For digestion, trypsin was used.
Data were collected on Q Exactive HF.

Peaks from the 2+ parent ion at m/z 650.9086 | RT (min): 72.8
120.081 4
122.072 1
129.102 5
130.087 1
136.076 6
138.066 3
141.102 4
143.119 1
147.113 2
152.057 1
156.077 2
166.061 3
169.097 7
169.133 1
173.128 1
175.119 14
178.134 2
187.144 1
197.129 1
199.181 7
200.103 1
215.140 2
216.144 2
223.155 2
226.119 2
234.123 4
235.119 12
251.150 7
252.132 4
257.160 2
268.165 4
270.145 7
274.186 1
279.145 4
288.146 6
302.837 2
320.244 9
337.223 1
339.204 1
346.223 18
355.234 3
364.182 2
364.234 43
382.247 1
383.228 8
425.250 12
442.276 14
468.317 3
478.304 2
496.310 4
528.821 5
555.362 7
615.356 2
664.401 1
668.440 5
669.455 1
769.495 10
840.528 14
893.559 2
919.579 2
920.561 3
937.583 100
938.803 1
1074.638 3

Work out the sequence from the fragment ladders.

Charge 2+ and m/z 650.9086 put the neutral mass of the precursor at 1299.803 Da.

Take water plus a proton (19.018) as the start and read the y series from the C-terminus:
y1 175.119: +156.101 = R
y2 274.186: +99.067 = V
y4 442.276: +168.090 = a mass that would fit A + P
y5 555.362: +113.086 = L/I
y6 668.440: +113.078 = L/I
y7 769.495: +101.055 = T
y8 840.528: +71.033 = A
y9 937.583: +97.055 = P
y10 1074.638: +137.055 = H
Subtract the last y ion from the whole peptide (MH+): 226.17 = a mass that would fit L/I + L/I

Combined: [gap 226.17]HPATLL[gap 168.090]VR. These steps give only the mass of each gap. Each L may be isoleucine.

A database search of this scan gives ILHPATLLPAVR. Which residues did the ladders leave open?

IL accounts for the 226.17 gap (calc. 226.168).
PA accounts for the 168.090 gap (calc. 168.090).
The peptide's calculated mass is 1299.803 Da.

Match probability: 99%
Annotated peaks: 175.119 -> y1 | 274.186 -> y2 | 442.276 -> y4 | 555.362 -> y5 | 668.440 -> y6 | 769.495 -> y7 | 840.528 -> y8 | 937.583 -> y9 | 1074.638 -> y10 | 364.234 -> b3 | 257.160 -> y2-NH3 | 425.250 -> y4-NH3 | 919.579 -> y9-H2O | 920.561 -> y9-NH3 | 528.821 -> y10-H2O 2+ | 346.223 -> b3-H2O | 615.356 -> b6-H2O | 199.181 -> a2 | 141.102 -> internal PA-CO | 169.097 -> internal PA | 187.144 -> internal TL-CO | 197.129 -> internal TL-H2O | 215.140 -> internal TL | 223.155 -> internal LH-CO | 235.119 -> internal HP | 251.150 -> internal LH | 252.132 -> internal PAT-H2O | 268.165 -> internal PAV | 270.145 -> internal PAT | 383.228 -> internal PATL | 496.310 -> internal PATLL